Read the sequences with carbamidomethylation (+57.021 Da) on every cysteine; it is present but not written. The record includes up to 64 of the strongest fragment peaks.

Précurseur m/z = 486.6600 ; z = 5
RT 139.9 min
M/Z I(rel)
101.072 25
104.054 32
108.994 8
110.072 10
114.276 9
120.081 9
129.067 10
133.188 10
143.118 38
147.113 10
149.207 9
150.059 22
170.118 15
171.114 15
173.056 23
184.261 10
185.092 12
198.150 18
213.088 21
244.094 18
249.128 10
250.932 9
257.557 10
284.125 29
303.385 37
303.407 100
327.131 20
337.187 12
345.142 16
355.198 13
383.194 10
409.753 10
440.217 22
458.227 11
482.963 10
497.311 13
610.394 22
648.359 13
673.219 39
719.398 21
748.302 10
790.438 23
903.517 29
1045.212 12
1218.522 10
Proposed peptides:
#1 DGATLQMGIGSIPDAVLAALHNHK 90%
Mods: none
Chemical formula: C105H173N31O33S
Monoisotopic mass: 2428.2533 Da
Precursor error: +4.2 ppm
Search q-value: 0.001
Protein match: GM14349p (anon-WO0153538.36, Q9VAC1)
Residues: 248-271
Protein's organism: Drosophila melanogaster
Precursor neutral mass: 2428.264 Da
Order taken from the database: D1-G2, Q6-V16, L20-H23
Peak annotations: 101.072 is imm Q, 104.054 is imm M, 110.072 is imm H, 147.113 is y1, 173.056 is b2, 244.094 is b3, 284.125 is internal-PDA, 327.131 is b4-18, 345.142 is b4, 355.198 is internal-GSIP, 383.194 is internal-PDAV, 440.217 is b5-18, 458.227 is b5, 648.359 is y5, 719.398 is y6, 790.438 is y7, 903.517 is y8

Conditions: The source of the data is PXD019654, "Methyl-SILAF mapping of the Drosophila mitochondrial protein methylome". The sample was obtained from Drosophila melanogaster. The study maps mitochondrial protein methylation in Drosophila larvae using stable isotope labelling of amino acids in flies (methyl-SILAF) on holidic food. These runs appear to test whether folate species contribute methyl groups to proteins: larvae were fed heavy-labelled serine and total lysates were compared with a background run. The peptides result from digestion with trypsin. The peptide ions were fragmented by HCD.